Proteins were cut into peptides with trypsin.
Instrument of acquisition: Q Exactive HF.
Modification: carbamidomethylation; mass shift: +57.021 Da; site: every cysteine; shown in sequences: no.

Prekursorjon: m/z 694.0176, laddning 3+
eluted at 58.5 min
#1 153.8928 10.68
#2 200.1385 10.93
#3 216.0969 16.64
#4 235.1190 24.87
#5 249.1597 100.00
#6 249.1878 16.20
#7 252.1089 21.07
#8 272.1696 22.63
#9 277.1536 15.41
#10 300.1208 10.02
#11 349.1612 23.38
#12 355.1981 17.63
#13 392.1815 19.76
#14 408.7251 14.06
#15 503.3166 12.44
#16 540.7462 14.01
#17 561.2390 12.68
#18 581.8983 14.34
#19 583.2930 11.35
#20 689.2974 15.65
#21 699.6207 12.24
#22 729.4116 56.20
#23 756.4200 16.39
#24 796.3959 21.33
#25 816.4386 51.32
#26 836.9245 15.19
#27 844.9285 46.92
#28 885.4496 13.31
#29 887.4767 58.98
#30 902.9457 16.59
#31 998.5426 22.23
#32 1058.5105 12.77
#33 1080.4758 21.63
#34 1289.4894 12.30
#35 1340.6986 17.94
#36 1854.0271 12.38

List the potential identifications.
YIDPHNPDQLASPEKLDK - secure, 99%

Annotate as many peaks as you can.
235.1190  internal PH
249.1597  a2
252.1089  internal HN
277.1536  b2
349.1612  internal PHN
355.1981  internal PEK
392.1815  b3
408.7251  y7^2+
503.3166  y4
540.7462  b9^2+
561.2390  internal PHNPD
689.2974  internal PHNPDQ
729.4116  y6
796.3959  y14^2+
816.4386  y7
844.9285  y15^2+
887.4767  y8
1080.4758  b9
1340.6986  y12

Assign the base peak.
m/z 249.1597 is labelled a2, which refers to the first 2 residues (YI), charge 1+, minus CO.

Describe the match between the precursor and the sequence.
Theory gives m/z 694.0164; the error is then +1.8 ppm.

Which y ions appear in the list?
y4, y6, y7, y8, y12, y14 and y15.

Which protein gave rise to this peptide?
Leucine--tRNA ligase (leuS, A0ABM5M0D6), residues 503 to 520.